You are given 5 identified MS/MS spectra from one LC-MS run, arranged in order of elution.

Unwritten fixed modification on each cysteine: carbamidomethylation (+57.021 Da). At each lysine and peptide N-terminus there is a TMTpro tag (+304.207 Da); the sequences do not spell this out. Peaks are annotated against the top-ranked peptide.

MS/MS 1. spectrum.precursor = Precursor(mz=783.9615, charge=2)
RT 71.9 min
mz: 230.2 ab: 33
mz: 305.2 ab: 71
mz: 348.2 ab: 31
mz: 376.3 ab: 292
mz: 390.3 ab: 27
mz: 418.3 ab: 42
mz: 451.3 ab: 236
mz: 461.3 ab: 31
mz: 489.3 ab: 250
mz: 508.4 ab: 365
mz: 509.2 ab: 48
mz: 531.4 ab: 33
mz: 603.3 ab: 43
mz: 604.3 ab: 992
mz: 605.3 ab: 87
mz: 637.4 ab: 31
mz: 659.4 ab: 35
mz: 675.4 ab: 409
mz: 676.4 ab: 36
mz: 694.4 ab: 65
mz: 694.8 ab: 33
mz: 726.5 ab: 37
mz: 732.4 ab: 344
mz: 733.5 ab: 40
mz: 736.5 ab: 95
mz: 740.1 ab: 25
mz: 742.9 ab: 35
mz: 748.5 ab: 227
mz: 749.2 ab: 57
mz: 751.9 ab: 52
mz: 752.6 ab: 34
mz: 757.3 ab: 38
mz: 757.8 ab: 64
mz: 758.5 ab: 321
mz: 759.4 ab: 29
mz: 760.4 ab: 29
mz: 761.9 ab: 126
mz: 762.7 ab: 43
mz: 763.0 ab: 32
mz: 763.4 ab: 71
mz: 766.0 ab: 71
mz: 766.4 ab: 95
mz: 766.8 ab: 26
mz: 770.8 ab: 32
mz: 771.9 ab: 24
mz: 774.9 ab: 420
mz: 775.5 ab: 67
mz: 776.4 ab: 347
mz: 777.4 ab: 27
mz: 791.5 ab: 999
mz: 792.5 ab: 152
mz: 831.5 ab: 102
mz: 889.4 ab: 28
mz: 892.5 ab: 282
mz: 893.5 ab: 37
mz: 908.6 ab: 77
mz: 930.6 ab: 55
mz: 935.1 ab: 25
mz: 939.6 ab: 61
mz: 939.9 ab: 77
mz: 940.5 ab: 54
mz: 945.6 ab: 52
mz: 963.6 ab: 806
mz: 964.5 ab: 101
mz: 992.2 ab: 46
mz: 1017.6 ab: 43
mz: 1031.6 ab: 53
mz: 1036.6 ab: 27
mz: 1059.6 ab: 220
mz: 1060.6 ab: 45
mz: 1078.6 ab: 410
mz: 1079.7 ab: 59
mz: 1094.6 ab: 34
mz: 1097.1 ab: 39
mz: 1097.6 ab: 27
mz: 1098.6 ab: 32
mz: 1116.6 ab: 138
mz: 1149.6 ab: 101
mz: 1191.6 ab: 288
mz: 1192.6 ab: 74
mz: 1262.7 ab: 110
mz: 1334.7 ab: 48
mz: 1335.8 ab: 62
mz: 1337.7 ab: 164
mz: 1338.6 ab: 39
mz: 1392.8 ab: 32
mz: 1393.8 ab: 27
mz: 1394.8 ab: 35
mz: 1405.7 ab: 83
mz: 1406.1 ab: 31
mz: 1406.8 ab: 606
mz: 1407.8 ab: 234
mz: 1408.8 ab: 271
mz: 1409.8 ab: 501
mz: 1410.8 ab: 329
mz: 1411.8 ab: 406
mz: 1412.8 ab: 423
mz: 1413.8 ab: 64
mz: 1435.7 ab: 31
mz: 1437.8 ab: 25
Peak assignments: {"y1 +K": 451.3, "y2 +G": 508.4, "y3 +W": 694.4, "y4 +P": 791.5, "y5 +T": 892.5, "y6 +A": 963.6, "y7 +D": 1078.6, "y8 +I": 1191.6, "b1 +A": 376.3, "b2 +I": 489.3, "b3 +D": 604.3, "b4 +A": 675.4, "b5 +T": 776.4, "b7 +PW": 1059.6, "b8 +G": 1116.6, "y6-H2O": 945.6, "b5-H2O": 758.5, "b8-H2O": 1098.6, "a1": 348.2, "a2": 461.3, "a5": 748.5, "a7": 1031.6, "precursor-H2O++": 774.9, "y2 13C": 509.2, "b3 13C": 605.3, "b5-H2O 13C": 759.4, "b5 13C": 777.4, "y4 13C": 792.5, "y5 13C": 893.5, "y6 13C": 964.5, "y7 13C": 1079.7, "y8 13C": 1192.6}
Rank 1: AIDATPWGK, probability 99%
Elemental formula: C60[13C]14H117N13[15N]4O19; Intensity explained: 56%; Backbone bonds with an ion: 8 of 8; Protein: Tellurium resistance protein (KY5_6287, A0A291QIN6)

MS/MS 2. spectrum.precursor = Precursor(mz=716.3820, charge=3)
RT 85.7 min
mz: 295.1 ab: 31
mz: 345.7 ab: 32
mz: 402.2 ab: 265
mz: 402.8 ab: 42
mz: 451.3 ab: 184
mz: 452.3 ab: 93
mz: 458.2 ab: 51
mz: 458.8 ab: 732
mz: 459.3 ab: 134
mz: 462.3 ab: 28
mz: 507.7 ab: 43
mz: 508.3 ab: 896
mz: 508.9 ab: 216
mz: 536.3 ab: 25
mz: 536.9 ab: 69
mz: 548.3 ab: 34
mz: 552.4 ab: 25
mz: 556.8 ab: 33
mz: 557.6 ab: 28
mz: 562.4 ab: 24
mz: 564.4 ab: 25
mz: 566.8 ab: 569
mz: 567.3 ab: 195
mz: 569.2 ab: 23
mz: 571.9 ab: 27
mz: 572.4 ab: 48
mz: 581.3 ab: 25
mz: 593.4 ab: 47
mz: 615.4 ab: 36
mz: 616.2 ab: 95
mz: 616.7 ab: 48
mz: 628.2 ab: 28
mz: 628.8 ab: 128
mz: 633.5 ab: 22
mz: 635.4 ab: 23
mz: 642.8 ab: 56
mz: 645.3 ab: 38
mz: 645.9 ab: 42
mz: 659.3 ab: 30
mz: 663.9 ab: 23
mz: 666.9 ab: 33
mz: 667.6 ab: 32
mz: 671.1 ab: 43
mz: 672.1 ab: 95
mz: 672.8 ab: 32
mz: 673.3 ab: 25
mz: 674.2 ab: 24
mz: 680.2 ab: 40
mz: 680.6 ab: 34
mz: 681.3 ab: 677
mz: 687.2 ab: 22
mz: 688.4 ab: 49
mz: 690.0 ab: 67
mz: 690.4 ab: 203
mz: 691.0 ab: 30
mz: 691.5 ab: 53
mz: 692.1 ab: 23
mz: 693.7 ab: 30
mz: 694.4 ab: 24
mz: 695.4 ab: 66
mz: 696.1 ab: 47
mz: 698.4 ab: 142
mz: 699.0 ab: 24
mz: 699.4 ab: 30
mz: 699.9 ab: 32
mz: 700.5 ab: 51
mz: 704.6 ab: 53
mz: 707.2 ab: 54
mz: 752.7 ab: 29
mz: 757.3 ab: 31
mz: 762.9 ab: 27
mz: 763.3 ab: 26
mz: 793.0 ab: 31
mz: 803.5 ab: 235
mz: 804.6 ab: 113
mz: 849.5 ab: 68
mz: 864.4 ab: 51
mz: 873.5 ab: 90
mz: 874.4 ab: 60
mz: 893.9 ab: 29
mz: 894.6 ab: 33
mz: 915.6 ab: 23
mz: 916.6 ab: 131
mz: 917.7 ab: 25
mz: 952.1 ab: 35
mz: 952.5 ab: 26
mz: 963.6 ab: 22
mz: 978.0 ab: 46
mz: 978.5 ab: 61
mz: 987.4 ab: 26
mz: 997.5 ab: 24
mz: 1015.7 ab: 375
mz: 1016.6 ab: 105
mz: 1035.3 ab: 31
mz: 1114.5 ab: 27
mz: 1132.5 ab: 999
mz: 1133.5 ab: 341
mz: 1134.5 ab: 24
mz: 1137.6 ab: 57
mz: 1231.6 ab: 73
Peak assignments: {"y3 +TWR": 462.3, "y6 +EEE": 849.5, "y7 +E": 978.5, "y9 +PG": 1132.5, "y9++": 566.8, "y10 +V": 1231.6, "y10++": 616.2, "y11++ +L": 672.8, "b3 +TGV": 562.4, "b4 +A": 633.5, "b5 +G": 690.4, "b6 +L": 803.5, "b6++": 402.2, "b7 +L": 916.6, "b7++": 458.8, "b8 +V": 1015.7, "b8++": 508.3, "b4-H2O": 615.4, "b6 13C": 804.6, "b7 13C": 917.7, "b8 13C": 1016.6, "y9 13C": 1133.5}
Rank 1: TGVAGLLVPGEEEETWR, probability 99%
Elemental formula: C89[13C]7H152N22[15N]2O31; Intensity explained: 55%; Backbone bonds with an ion: 9 of 16; Protein: Uncharacterized protein (KY5_3297c, A0A291QA13)

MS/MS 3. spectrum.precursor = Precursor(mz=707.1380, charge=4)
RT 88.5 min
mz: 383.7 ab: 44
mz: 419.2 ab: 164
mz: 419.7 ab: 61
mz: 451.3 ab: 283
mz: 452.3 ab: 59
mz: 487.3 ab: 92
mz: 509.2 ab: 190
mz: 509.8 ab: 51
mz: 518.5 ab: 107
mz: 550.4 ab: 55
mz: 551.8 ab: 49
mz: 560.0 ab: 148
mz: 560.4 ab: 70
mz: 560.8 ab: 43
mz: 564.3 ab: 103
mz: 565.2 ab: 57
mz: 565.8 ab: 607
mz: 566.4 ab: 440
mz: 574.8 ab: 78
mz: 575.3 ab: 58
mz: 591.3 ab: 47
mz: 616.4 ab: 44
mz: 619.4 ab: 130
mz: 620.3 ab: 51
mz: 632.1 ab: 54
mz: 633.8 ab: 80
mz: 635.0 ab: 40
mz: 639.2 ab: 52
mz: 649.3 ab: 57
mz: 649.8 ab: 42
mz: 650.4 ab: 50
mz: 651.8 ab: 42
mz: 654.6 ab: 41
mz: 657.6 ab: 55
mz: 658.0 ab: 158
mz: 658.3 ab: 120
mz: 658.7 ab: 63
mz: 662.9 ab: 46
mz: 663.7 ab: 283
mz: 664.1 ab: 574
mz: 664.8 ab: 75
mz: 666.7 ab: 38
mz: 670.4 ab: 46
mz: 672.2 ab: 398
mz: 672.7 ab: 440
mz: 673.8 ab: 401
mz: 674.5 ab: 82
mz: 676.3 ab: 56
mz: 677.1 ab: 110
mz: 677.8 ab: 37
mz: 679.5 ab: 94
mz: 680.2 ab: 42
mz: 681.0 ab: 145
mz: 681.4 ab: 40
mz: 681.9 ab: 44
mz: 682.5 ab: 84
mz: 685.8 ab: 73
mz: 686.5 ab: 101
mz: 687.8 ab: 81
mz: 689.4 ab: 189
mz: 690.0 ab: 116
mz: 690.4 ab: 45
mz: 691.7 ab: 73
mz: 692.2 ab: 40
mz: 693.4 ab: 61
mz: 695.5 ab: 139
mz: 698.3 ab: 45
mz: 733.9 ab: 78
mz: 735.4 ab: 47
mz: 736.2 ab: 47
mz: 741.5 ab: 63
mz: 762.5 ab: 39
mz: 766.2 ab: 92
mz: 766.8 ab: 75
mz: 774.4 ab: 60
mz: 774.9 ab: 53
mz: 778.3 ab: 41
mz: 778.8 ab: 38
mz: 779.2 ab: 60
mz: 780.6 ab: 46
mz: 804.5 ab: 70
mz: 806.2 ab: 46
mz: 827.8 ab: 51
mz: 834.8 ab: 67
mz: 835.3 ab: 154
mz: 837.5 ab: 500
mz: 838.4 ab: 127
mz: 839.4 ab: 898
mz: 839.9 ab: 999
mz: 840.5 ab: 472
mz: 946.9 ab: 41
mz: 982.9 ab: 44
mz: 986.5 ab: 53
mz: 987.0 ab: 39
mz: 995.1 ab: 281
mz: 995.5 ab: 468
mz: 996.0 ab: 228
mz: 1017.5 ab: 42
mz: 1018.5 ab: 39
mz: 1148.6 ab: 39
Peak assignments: {"y5": 487.3, "y17++": 839.9, "y17+++": 560.0, "y20++ +PTL": 995.5, "y20+++": 664.1, "b3 +QGE": 619.4, "b4 +F": 766.2, "b5 +A": 837.5, "b7++ +PT": 518.5, "b8 +L": 1148.6, "a3": 591.3, "y21+++ or y7": 687.8, "b3 13C": 620.3, "b5 13C": 838.4}
Rank 1: QGEFAPTLPVVPGHEFAGTVAALGR, probability 90%
Elemental formula: C123[13C]7H202N32[15N]2O36; Intensity explained: 26%; Backbone bonds with an ion: 6 of 24; Protein: 2-deoxy-scyllo-inosamine dehydrogenase (KY5_1812, A0A291Q4W5)

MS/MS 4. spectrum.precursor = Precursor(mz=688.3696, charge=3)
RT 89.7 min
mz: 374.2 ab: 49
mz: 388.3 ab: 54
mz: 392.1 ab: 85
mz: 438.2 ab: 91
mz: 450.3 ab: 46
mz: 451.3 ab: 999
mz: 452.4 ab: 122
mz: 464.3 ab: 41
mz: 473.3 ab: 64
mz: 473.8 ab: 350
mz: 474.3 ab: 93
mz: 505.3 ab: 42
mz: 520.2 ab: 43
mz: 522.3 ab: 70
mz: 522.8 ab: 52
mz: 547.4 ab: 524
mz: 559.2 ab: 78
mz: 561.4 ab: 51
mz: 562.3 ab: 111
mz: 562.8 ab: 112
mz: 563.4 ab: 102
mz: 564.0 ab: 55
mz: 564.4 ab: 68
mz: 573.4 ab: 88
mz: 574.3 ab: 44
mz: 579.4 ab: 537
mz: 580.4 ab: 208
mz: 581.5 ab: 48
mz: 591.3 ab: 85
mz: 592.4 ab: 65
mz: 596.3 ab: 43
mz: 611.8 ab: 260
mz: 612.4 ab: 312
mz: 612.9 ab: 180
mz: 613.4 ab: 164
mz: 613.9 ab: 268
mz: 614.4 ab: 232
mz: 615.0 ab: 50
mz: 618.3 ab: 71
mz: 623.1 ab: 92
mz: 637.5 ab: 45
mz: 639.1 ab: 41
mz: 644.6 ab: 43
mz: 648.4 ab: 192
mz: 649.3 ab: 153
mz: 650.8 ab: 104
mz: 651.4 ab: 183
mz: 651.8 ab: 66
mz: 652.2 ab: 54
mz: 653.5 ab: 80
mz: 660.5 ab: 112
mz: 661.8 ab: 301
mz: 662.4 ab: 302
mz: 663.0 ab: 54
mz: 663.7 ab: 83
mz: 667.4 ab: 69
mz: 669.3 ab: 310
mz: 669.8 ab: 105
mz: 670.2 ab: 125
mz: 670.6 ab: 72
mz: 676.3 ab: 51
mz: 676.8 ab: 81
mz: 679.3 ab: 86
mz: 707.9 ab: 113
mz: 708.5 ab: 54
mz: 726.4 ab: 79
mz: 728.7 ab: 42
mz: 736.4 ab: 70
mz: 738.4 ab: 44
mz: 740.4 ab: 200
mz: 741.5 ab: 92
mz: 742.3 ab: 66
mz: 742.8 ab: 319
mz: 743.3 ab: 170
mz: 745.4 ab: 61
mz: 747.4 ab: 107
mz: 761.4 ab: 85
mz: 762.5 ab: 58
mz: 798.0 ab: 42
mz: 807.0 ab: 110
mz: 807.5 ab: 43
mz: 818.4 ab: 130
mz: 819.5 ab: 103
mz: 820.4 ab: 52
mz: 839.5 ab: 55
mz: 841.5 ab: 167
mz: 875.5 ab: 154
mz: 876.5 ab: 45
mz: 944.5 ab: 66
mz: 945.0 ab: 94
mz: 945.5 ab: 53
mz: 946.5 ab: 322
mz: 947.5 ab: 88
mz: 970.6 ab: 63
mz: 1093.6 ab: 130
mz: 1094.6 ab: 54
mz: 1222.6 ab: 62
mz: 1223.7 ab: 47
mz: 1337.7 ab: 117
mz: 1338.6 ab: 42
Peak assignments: {"y1 +K": 451.3, "y2 +Q": 579.4, "y3 +F": 726.4, "y4 +D": 841.5, "y5 +E": 970.6, "y6++ +F": 559.2, "b2 +AE": 505.3, "b3 +L": 618.3, "b4 +E": 747.4, "b5 +Q": 875.5, "b6 +A": 946.5, "b6++": 473.8, "b7 +F": 1093.6, "b7++": 547.4, "b8 +E": 1222.6, "b8++": 611.8, "b9 +D": 1337.7, "b9++": 669.3, "b10++ +F": 742.8, "b11++ +Q": 807.0, "y2-H2O": 561.4, "y2-NH3": 562.3, "y3-H2O": 708.5, "b9-H2O++": 660.5, "y1 13C": 452.4, "y2 13C": 580.4, "b5 13C": 876.5, "b6 13C": 947.5, "b7 13C": 1094.6, "b8 13C": 1223.7, "b9 13C": 1338.6}
Rank 1: AELEQAFEDFQK, probability 99%
Elemental formula: C81[13C]14H145N17[15N]4O29; Intensity explained: 46%; Backbone bonds with an ion: 10 of 11; Protein: Putative chromosome condensation protein (KY5_4147, A0A291QCI8)

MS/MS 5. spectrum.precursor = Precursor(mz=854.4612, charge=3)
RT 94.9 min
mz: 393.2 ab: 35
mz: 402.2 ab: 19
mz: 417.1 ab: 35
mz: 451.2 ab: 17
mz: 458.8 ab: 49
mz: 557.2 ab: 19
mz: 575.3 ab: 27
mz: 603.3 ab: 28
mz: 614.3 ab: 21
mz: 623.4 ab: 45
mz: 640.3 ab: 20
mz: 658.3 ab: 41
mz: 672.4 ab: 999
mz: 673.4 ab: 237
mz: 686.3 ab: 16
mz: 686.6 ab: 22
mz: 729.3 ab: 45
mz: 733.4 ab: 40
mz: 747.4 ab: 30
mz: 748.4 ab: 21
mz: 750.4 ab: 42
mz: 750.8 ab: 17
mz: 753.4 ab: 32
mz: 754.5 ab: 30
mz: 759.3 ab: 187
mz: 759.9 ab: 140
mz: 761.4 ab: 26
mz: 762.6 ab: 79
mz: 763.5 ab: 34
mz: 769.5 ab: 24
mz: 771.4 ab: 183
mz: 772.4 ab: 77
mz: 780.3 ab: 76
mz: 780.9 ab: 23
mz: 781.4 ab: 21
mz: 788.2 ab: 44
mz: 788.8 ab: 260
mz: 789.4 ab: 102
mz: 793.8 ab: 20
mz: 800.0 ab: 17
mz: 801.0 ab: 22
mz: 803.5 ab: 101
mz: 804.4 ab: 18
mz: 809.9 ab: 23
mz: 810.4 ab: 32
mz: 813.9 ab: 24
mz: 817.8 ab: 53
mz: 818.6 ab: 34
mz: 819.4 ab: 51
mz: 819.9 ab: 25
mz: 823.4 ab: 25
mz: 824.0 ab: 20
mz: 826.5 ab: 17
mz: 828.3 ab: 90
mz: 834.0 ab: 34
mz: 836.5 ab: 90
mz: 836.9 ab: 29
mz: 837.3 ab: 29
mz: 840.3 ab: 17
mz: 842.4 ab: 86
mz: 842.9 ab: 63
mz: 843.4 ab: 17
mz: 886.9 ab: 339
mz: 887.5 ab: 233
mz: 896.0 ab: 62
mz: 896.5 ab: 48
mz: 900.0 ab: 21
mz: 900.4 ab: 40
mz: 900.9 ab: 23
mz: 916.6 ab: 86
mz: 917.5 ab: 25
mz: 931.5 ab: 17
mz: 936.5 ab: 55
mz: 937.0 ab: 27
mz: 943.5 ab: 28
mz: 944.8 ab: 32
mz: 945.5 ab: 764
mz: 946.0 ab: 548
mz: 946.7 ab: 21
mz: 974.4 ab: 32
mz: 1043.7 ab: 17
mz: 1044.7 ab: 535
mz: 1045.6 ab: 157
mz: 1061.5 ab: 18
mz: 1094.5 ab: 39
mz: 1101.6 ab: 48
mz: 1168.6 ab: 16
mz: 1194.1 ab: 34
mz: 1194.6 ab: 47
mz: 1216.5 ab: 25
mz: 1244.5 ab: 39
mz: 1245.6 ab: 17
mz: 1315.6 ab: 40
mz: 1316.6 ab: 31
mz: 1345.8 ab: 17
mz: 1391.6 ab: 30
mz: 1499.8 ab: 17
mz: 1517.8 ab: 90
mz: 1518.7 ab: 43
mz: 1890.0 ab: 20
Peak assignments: {"y4": 575.3, "y5 +P": 672.4, "y6 +V": 771.4, "y7 +A": 842.4, "y8 +T": 943.5, "y10 +GT": 1101.6, "y11 +D": 1216.5, "y14 +PGF": 1517.8, "y15++ +Q": 823.4, "b3 +NAL": 603.3, "b5 +TV": 803.5, "b6 +L": 916.6, "b7 +Q": 1044.7, "b10 +PGF": 1345.8, "b15++": 896.0, "b16 +V": 1890.0, "b16++": 945.5, "y6-H2O": 753.4, "b13-H2O++": 801.0, "b15-H2O++": 886.9, "y14++ or b12++": 759.3, "y6 13C": 772.4, "b5 13C": 804.4, "b6 13C": 917.5, "b7 13C": 1045.6, "y14 13C": 1518.7}
Rank 1: NALTVLQPGFDGTTAVPDWVR, probability 95%
Elemental formula: C110[13C]7H182N28[15N]2O34; Intensity explained: 52%; Backbone bonds with an ion: 11 of 20; Protein: Beta-hexosaminidase (KY5_5362, A0A291QEZ9)

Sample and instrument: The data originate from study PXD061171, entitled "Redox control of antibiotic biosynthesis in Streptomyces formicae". Origin (species): Streptomyces formicae. Experimental condition: material: whole-cell biomass; medium: SFM agar; time: 5 days growth. Digest: trypsin. The measurements used Orbitrap Eclipse as the mass spectrometer and CID for fragmentation. Expect fragment mass errors of up to 0.5 m/z.